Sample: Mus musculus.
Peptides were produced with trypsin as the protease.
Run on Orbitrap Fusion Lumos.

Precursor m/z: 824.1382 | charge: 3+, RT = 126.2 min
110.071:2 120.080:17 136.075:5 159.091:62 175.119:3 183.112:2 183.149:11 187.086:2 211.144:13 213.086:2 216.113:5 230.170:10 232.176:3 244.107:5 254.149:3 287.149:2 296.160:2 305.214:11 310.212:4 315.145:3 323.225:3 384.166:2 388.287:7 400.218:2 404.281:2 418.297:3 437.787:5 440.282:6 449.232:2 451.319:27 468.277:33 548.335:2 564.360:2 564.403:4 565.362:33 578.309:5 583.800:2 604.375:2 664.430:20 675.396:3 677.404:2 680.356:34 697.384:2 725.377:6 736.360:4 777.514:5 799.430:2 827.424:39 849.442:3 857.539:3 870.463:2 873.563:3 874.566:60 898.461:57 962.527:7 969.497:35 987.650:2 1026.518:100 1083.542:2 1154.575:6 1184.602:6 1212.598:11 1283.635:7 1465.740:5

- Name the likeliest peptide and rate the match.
  [+304.2071]-YPDFAAGWALSIPLVNK[+304.2071] (0.99)

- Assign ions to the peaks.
  b7 = 1026.518, immonium W = 159.091, y5 = 874.566, b5 = 898.461, b4 = 827.424, b6 = 969.497, b3 = 680.356, y2 = 565.362, b1 = 468.277, y1 = 451.319, y3 = 664.430, immonium F = 120.080, internal-IP = 211.144, b8 = 1212.598, internal-IP-28 = 183.149, whole tag = 305.214, b9 = 1283.635, a8 = 1184.602, a1 = 440.282, internal-GW = 244.107, immonium Y = 136.075, y4 = 777.514, y5^2 = 437.787, b11-18 = 1465.740, internal-GW-28 = 216.113, internal-PLV = 310.212, internal-AGW = 315.145, y5-17 = 857.539, y2-17 = 548.335, a4 = 799.430, y6 = 987.650, internal-PD = 213.086, a5 = 870.463

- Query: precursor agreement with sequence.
  A theoretical m/z of 824.1378 puts the error at +0.4 ppm.

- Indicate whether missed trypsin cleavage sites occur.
  Count: 0.